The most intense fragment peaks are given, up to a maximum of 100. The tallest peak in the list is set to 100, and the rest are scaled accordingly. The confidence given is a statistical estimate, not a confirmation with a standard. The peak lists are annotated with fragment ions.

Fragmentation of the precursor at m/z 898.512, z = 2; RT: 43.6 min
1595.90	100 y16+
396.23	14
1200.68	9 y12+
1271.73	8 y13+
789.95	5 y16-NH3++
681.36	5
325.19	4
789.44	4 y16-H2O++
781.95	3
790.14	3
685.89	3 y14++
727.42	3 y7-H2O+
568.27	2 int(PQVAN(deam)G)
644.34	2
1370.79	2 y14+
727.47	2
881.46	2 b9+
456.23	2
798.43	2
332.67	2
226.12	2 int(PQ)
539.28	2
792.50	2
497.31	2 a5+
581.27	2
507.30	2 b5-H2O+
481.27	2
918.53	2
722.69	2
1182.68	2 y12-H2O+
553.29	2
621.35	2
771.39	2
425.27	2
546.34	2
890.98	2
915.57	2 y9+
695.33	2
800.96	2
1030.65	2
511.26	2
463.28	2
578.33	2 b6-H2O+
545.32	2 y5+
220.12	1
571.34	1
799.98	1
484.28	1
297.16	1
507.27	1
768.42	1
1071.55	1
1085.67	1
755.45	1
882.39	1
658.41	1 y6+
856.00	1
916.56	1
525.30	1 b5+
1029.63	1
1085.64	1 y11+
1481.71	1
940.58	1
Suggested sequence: SIPQVAN(deam)GLGISILSTPK - 0.90
PTMs: deamidation on N7 | Theoretical neutral mass: 1795.0091 Da | Intensity explained: 63% | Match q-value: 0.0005 | Source protein: Small ribosomal subunit protein uS8 (rpsH, Q57CS2) | Measured neutral mass: 1795.009 Da | Residues whose order the peaks leave open: S1-I2, P3-Q4, G8-L9, G10-S12, L14-K18

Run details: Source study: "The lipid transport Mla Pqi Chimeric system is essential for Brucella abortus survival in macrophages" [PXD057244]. Derived from Brucella abortus. Experimental condition: material: cell lysate; extract: Strep-tag affinity pull-down of MpcA (MagStrep XT beads). Proteins were subjected to digestion with trypsin. Mass spectrometer used: timsTOF Pro.